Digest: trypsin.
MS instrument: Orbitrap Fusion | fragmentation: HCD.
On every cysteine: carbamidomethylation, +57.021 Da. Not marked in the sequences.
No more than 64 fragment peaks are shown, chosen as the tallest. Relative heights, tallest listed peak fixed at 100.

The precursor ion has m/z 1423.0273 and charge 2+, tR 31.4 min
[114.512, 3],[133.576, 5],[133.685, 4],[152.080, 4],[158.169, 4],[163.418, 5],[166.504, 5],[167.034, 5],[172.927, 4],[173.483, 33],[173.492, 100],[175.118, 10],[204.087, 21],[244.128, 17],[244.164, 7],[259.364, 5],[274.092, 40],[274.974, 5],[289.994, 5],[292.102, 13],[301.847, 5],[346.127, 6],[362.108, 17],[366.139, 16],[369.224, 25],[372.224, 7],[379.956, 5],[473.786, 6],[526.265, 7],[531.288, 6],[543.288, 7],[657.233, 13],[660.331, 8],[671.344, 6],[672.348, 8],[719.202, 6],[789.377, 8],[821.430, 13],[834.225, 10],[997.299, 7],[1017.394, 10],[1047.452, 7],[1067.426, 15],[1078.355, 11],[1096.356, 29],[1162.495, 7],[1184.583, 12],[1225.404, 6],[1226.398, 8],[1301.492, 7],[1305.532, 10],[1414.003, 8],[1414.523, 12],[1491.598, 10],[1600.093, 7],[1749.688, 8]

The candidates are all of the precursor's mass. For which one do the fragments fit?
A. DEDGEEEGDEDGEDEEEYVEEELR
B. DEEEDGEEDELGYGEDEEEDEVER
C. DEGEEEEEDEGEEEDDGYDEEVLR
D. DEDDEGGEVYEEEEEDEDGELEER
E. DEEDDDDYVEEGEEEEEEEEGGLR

DEEDDDDYVEEGEEEEEEEEGGLR, candidate E. Matched ions (b and y): 1 for A, 1 for B, 1 for C, 1 for D and 13 for E.

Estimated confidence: 99%
Assigned peaks: 1096.356 [b9+]; 1414.523 [prec-NH3++]; 1078.355 [b9-H2O+]; 1491.598 [y13+]; 834.225 [b7+]; 175.118 [y1+]; 1305.532 [y11+]; 1226.398 [b10+ isotope]; 789.377 [y7+]; 1414.003 [prec-H2O++]; 660.331 [y6+]; 1749.688 [y15+]; 1047.452 [y9+]; 997.299 [b8+]; 1225.404 [b10+]; 531.288 [y5+]; 346.127 [a3+]; 719.202 [b6+]